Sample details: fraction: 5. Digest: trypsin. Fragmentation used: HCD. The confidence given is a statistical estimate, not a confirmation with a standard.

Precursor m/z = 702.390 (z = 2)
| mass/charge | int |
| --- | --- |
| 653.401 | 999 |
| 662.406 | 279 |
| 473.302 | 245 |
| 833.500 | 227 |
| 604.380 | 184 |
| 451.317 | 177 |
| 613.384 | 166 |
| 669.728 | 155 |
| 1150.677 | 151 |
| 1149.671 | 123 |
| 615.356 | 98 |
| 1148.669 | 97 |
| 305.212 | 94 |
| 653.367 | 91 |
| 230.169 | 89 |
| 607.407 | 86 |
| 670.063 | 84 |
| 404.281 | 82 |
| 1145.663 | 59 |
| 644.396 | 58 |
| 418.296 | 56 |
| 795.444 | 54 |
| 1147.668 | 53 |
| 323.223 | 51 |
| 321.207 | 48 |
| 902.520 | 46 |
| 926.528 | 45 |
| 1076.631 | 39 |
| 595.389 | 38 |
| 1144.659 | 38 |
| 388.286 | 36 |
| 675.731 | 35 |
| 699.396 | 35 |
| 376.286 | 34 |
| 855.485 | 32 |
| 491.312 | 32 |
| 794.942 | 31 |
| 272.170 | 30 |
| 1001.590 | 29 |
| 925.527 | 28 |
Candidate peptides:
* [TMTpro]-VS[Phospho]PEGVK[TMTpro] - near certain
Cleavages seen: 4 of 6 | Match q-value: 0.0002 | Order not shown by the fragments: P3-E4, G5-V6
Fragment matches: 451.317: y(1), 607.407: y(3), 833.500: y(5), 404.281: b(1), 902.520: y(6)-H3PO4, 473.302: b(2)-H3PO4, 699.396: b(4)-H3PO4, 855.485: b(6)-H3PO4, 376.286: a(1), 653.401: precursor-H3PO4²⁺, 305.212: intact tag